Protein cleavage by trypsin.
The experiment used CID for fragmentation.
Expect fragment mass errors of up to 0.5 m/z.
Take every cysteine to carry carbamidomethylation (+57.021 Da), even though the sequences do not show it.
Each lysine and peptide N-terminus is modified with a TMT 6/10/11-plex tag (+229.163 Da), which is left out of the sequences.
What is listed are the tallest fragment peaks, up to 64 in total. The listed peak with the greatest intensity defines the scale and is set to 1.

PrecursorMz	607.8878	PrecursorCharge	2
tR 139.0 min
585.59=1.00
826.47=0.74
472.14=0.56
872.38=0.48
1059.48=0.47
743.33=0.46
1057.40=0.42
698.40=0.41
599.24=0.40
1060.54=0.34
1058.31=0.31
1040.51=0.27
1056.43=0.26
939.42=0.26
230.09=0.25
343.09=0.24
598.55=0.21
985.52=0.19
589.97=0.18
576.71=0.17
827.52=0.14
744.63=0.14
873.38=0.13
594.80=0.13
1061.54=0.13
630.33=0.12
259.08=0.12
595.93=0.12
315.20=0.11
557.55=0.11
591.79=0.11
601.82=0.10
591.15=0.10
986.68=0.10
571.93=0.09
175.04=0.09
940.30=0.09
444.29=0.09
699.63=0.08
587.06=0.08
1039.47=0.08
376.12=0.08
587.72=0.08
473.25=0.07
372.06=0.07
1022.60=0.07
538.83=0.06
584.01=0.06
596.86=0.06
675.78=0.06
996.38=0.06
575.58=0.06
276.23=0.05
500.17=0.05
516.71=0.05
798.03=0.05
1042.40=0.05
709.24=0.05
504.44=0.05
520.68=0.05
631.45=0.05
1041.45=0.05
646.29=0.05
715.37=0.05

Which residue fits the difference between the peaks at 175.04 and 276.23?
The gap equals 101.19 and corresponds to threonine (T), which has a residue mass of 101.05.

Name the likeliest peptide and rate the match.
{"LEILQLTR": "very strong, 99%"}

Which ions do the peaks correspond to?
y1 +R	175.04
y2 +T	276.23
y5 +LQL	630.33
y6 +I	743.33
y7 +E	872.38
b1 +L	343.09
b2 +E	472.14
b4 +IL	698.40
b5 +Q	826.47
b6 +L	939.42
b7 +T	1040.51
y4-NH3	500.17
b7-H2O	1022.60
a1	315.20
a2	444.29
y4++ or y2-NH3	259.08
p-H2O++	599.24
b2 M+1	473.25
y5 M+1	631.45
b5 M+1	827.52
y7 M+1	873.38
b6 M+1	940.30
b7 M+1	1041.45

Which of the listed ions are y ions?
y1, y2, y5, y6 and y7.

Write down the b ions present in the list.
b1, b2, b4, b5, b6 and b7.

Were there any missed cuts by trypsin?
Zero.